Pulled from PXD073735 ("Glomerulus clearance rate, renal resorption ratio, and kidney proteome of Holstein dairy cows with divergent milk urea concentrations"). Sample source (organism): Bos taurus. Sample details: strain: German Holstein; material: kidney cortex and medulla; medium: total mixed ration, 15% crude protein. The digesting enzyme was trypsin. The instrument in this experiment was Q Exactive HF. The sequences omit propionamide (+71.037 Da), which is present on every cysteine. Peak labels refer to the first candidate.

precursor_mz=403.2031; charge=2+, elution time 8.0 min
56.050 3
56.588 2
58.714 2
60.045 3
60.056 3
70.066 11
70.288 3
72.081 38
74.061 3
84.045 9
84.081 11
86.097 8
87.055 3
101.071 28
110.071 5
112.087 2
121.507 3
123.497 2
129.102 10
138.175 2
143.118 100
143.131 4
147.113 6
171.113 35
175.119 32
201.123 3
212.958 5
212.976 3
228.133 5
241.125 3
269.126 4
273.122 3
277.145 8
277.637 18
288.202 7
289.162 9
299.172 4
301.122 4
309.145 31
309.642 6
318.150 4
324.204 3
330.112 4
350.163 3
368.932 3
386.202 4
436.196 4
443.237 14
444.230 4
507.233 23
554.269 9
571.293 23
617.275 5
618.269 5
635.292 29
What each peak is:
y1	175.119
y2	289.162
y3	436.196
y4	507.233
y5	635.292
y5++	318.150
b2	171.113
b3	299.172
y4-CH4SO	443.237
y5-CH4SO	571.293
y5-NH3	618.269
a2	143.118
internal VQ	228.133
immonium V	72.081
immonium Q-NH3	84.045
immonium N	87.055
immonium Q	101.071
immonium R-NH3	112.087
Best candidate: AVQAM(+15.99)NR
Match confidence: 99%
Elemental formula: C31H56N12O11S
Calculated mass: 804.3912 Da
Precursor mass error: +0.5 ppm
Matched intensity: 64%
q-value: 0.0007
Source protein: Guanylate kinase (GUK1, P46195)
Protein positions: 90-96
Protein's organism: Bos taurus
Precursor neutral mass: 804.392 Da
Stretches of unproven order: A1-V2